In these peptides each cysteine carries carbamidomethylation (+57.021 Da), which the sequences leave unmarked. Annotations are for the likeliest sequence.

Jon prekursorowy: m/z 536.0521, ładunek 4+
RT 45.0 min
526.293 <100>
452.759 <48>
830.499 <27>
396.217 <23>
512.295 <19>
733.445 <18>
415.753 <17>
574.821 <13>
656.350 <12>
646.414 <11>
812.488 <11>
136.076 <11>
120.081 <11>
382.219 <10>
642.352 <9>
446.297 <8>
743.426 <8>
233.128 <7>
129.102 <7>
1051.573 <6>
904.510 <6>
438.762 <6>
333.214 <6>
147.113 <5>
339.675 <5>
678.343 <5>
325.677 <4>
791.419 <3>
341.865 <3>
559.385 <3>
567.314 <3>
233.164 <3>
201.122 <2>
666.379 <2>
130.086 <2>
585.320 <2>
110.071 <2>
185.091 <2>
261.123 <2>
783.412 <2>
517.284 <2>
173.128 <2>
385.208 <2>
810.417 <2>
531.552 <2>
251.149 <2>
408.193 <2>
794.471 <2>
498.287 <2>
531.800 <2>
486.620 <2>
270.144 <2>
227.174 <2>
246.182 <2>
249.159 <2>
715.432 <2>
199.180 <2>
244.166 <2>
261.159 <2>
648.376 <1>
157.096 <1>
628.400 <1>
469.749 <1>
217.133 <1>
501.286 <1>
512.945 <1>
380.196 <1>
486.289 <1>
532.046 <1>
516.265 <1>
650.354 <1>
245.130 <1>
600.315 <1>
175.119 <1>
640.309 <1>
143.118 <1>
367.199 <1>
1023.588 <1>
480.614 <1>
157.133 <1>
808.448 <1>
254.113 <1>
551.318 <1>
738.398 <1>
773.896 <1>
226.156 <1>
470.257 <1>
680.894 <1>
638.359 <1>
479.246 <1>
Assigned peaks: 147.113 [y1], 246.182 [y2], 333.214 [y3], 446.297 [y4], 559.385 [y5], 646.414 [y6], 733.445 [y7], 830.499 [y8], 415.753 [y8²⁺], 678.343 [b6], 339.675 [b6²⁺], 791.419 [b7], 396.217 [b7²⁺], 904.510 [b8], 452.759 [b8²⁺], 1051.573 [b9], 526.293 [b9²⁺], 574.821 [b10²⁺], 656.350 [b11²⁺], 470.257 [b12³⁺], 129.102 [y1-H2O], 130.086 [y1-NH3], 628.400 [y6-H2O], 715.432 [y7-H2O], 812.488 [y8-H2O], 517.284 [b9-H2O²⁺], 1023.588 [a9], 531.552 [prec-H2O⁴⁺], 531.800 [prec-NH3⁴⁺], 157.096 [internal PS-CO], 173.128 [internal SI-CO], 185.091 [internal PS], 199.180 [internal LL-CO], 201.122 [internal SI], 217.133 [internal FP-CO], 227.174 [internal LL], 233.128 [internal PY-CO], 233.164 [internal LF-CO], 245.130 [internal FP], 251.149 [internal HL], 261.123 [internal PY], 261.159 [internal LF], 385.208 [internal PSSI], 408.193 [internal FPY], 585.320 [internal PSSILS], 110.071 [H immonium], 120.081 [F immonium], 136.076 [Y immonium], 532.046 [prec-NH3⁴⁺ iso1]
Possible peptides:
* AGQRQHLLFPYPSSILSVK - 99%
Theoretical neutral mass: 2140.1793 Da; Bonds covered: 13 of 18; Residues the ladder does not order: A1-H6

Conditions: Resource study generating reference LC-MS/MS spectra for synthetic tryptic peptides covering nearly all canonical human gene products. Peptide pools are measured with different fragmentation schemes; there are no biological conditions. Peptides were fragmented with HCD. The sample consists of synthetic peptides.